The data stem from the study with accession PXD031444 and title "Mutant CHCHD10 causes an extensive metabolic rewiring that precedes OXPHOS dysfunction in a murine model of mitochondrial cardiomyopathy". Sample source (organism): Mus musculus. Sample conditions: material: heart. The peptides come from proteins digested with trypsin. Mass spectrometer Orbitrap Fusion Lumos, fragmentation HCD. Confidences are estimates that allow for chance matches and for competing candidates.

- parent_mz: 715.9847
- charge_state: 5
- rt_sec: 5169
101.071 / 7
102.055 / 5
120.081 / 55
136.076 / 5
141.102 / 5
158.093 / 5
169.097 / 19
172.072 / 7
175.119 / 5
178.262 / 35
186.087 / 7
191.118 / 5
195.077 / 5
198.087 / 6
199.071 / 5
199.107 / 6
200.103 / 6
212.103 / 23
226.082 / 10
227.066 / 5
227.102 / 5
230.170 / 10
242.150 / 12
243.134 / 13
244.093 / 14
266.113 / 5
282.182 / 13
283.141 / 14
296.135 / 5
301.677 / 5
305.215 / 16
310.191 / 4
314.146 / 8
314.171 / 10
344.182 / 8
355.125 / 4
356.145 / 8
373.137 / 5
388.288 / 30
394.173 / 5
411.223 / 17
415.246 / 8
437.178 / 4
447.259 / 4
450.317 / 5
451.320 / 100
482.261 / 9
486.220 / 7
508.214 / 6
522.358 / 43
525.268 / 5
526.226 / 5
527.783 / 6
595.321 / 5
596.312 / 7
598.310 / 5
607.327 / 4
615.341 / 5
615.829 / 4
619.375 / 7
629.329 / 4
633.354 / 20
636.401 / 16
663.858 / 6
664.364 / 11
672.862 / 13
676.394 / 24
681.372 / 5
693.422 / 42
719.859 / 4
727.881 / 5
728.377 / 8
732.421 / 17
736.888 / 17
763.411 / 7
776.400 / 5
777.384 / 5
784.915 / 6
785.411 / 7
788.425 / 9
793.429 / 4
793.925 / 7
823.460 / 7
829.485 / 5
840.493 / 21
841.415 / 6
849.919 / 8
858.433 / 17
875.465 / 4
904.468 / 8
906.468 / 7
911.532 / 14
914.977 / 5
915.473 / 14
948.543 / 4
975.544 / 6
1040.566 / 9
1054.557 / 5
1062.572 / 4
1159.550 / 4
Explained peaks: y1 451.320; y2 522.358; y3 636.401; y4 693.422; y5 840.493; y6 911.532; y7 1040.566; b2 244.093; b5 526.226; b9(2+) 615.829; b11(2+) 736.888; b13(2+) 858.433; b14(2+) 914.977; y3-17 619.375; y3-17(2+) 310.191; y4-17 676.394; y5-17 823.460; b2-18 226.082; b2-17 227.066; b4-18 437.178; b5-18 508.214; b7-18 1054.557; b7-18(2+) 527.783; b10-17(2+) 663.858; b11-18(2+) 727.881; b11-17(2+) 728.377; b13-17(2+) 849.919; b14-17(2+) 906.468; a1 102.055; int. PA-28 141.102; int. NA-28 158.093; int. PA 169.097; int. GN 172.072; int. NA 186.087; int. QA 200.103; int. NP 212.103; int. QI 242.150; int. LE 243.134; int. PAL 282.182; int. PNA 283.141; int. QAN 314.146; int. ALE 314.171; int. TLE 344.182; int. EDQ-18 355.125; int. EDQ 373.137; int. PALE 411.223; int. PALEA 482.261; int. LEDQ 486.220; int. PALEAF 629.329; int. PNANK(tmtpro) 829.485; immonium Q 101.071; immonium F 120.081; cleaved tag 305.215
Proposed peptides:
  ENPNANK(tmtpro)GTLEDQIIQANPALEAFGNAK(tmtpro) (high, 90%)
Mods: a TMTpro tag on K7 and a TMTpro tag on K28
Molecular formula: C143[13C]14H253N39[15N]4O51
Calculated mass: 3574.8877 Da
Mass error: -0.2 ppm
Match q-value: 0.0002
Protein: Myosin-6 (Myh6, Q02566)
Position in protein: 208-235
Organism: Mus musculus
Observed mass: 3574.887 Da